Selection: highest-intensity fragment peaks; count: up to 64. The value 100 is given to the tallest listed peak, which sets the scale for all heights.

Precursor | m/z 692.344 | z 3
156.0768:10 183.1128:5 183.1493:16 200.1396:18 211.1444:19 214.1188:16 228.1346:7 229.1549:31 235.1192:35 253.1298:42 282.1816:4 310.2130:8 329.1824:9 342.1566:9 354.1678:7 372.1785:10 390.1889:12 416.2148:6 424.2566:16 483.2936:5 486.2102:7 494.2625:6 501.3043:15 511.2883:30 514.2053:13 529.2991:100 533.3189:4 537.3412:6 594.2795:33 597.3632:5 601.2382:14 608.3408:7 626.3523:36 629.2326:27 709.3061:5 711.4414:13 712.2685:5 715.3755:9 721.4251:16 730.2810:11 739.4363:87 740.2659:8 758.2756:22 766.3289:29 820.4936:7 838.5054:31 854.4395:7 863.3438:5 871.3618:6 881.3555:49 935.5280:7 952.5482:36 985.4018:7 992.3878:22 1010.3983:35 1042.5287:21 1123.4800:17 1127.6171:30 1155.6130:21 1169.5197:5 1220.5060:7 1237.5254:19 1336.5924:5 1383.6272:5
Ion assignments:
156.0768 y1+
253.1298 y2+
390.1889 y3+
594.2795 y5+
709.3061 y6+
766.3289 y7+
881.3555 y8+
1010.3983 y9+
1123.4800 y10+
1237.5254 y11+
1336.5924 y12+
200.1396 b2+
329.1824 b3+
416.2148 b4+
529.2991 b5+
626.3523 b6+
739.4363 b7+
838.5054 b8+
952.5482 b9+
533.3189 b10++
235.1192 y2-H2O+
372.1785 y3-H2O+
863.3438 y8-H2O+
992.3878 y9-H2O+
1220.5060 y11-NH3+
183.1128 b2-NH3+
511.2883 b5-H2O+
608.3408 b6-H2O+
721.4251 b7-H2O+
820.4936 b8-H2O+
935.5280 b9-NH3+
501.3043 a5+
711.4414 a7+
183.1493 IP-CO internal
211.1444 IP internal
214.1188 VN internal
228.1346 NL internal
310.2130 PIV internal
342.1566 GFH internal
424.2566 PIVN internal
537.3412 PIVNL internal
Call: KAESIPIVNLEDGDGFHPH, probability 99%
Mods: none; Chemical formula: C92H139N25O30; Monoisotopic mass: 2074.0120 Da; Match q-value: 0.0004; Observed mass: 2074.010 Da

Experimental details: The biological material was derived from Caenorhabditis elegans. The sample: strain: syp-4::ha(ie29); gfp::cosa-1(meIs8); genotype: HA-tagged SYP-4, GFP-tagged COSA-1; material: meiotic nuclei from germline; time: young adult (48 hours after L1); medium: peptone-enriched nematode growth medium with E. coli OP50; treatment: bait: anti-HA antibody (SYP-4::HA); extract: anti-HA immunoprecipitation, in-gel digestion. The digesting enzyme was chymotrypsin.